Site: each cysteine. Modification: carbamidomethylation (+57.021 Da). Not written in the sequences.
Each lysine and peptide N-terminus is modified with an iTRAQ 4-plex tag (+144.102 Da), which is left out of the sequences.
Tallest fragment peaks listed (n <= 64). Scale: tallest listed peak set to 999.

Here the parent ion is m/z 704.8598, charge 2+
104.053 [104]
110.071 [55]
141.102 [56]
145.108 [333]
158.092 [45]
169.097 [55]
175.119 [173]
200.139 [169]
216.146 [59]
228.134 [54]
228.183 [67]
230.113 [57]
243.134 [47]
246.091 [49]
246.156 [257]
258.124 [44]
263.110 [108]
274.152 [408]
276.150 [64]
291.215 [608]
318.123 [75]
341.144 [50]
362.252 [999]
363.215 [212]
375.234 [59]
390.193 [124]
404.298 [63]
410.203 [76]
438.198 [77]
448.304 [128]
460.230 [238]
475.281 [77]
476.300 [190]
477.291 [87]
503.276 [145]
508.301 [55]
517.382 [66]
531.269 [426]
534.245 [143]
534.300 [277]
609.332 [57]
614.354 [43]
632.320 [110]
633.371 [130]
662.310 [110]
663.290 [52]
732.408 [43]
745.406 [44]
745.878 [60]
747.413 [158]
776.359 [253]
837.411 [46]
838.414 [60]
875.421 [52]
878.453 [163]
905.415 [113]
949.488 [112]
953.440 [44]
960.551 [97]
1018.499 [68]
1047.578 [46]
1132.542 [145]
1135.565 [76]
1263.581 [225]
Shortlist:
  EWAMNVGDAK | high
Mods: only the fixed ones
Theoretical neutral mass: 1407.7060 Da
Mass error: -0.7 ppm
Explained intensity: 57%
Backbone bonds with an ion: 8 of 9
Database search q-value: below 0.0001
Protein match: Catechol O-methyltransferase (Comt, O88587)
Residues: 80-89
Organism: Mus musculus
Neutral mass: 1407.705 Da
Order not shown by the fragments: G7-D8
Assigned peaks:
104.053 [104] = immonium M
110.071 [55] = unassigned
141.102 [56] = unassigned
145.108 [333] = intact tag
158.092 [45] = unassigned
169.097 [55] = unassigned
175.119 [173] = unassigned
200.139 [169] = unassigned
216.146 [59] = unassigned
228.134 [54] = unassigned
228.183 [67] = unassigned
230.113 [57] = unassigned
243.134 [47] = unassigned
246.091 [49] = internal MN
246.156 [257] = a1
258.124 [44] = internal WA
263.110 [108] = unassigned
274.152 [408] = b1
276.150 [64] = unassigned
291.215 [608] = y1
318.123 [75] = unassigned
341.144 [50] = unassigned
362.252 [999] = y2
363.215 [212] = unassigned
375.234 [59] = unassigned
390.193 [124] = unassigned
404.298 [63] = unassigned
410.203 [76] = unassigned
438.198 [77] = unassigned
448.304 [128] = unassigned
460.230 [238] = b2
475.281 [77] = unassigned
476.300 [190] = unassigned
477.291 [87] = unassigned
503.276 [145] = a3
508.301 [55] = unassigned
517.382 [66] = unassigned
531.269 [426] = b3
534.245 [143] = unassigned
534.300 [277] = y4
609.332 [57] = unassigned
614.354 [43] = unassigned
632.320 [110] = unassigned
633.371 [130] = y5
662.310 [110] = b4
663.290 [52] = unassigned
732.408 [43] = unassigned
745.406 [44] = unassigned
745.878 [60] = unassigned
747.413 [158] = y6
776.359 [253] = b5
837.411 [46] = unassigned
838.414 [60] = unassigned
875.421 [52] = b6
878.453 [163] = y7
905.415 [113] = unassigned
949.488 [112] = y8
953.440 [44] = unassigned
960.551 [97] = unassigned
1018.499 [68] = unassigned
1047.578 [46] = unassigned
1132.542 [145] = unassigned
1135.565 [76] = y9
1263.581 [225] = unassigned

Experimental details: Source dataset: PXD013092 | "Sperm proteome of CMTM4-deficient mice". The sample was sourced from Mus musculus. Experimental condition: material: sperm; itraq mix: Cmtm4 knockout and wild type. The protease here was trypsin. Data were collected on Q Exactive.